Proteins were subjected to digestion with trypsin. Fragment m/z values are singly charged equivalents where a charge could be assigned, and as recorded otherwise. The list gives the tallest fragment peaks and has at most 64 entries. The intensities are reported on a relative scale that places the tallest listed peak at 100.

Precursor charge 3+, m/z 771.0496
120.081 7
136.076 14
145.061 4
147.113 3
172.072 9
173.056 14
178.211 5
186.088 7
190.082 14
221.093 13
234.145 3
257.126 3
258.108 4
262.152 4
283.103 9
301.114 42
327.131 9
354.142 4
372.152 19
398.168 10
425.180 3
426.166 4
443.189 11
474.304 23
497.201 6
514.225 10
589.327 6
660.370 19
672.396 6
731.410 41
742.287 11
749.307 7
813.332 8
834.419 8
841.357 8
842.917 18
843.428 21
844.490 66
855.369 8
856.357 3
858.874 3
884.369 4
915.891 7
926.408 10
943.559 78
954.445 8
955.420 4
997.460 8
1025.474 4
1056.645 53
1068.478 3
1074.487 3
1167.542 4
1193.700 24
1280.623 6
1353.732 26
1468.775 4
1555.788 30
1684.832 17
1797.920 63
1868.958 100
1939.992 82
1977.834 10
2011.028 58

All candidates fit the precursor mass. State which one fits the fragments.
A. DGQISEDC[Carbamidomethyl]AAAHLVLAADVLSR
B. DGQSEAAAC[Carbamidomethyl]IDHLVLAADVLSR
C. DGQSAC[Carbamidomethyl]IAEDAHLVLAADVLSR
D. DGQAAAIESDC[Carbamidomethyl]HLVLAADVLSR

D, namely DGQAAAIESDC[Carbamidomethyl]HLVLAADVLSR.

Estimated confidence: 99%
Fragment ions:
* 1868.96 = y17
* 1939.99 = y18
* 943.56 = y9
* 844.49 = y8
* 1797.92 = y16
* 2011.03 = y19
* 1056.65 = y10
* 301.11 = b3
* 731.41 = y7
* 1555.79 = y14
* 1353.73 = y12
* 1193.70 = y11
* 474.30 = y4
* 660.37 = y6
* 372.15 = b4
* 842.92 = y15 2+
* 1684.83 = y15
* 173.06 = b2
* 443.19 = b5
* 514.23 = b6
* 283.10 = b3-H2O
* 186.09 = int GQ
* 497.20 = b6-NH3
* 589.33 = y5
* 262.15 = y2
* 354.14 = b4-H2O
* 145.06 = a2
* 426.17 = b5-NH3
* 258.11 = int AAD
* 425.18 = b5-H2O
* 257.13 = int GQA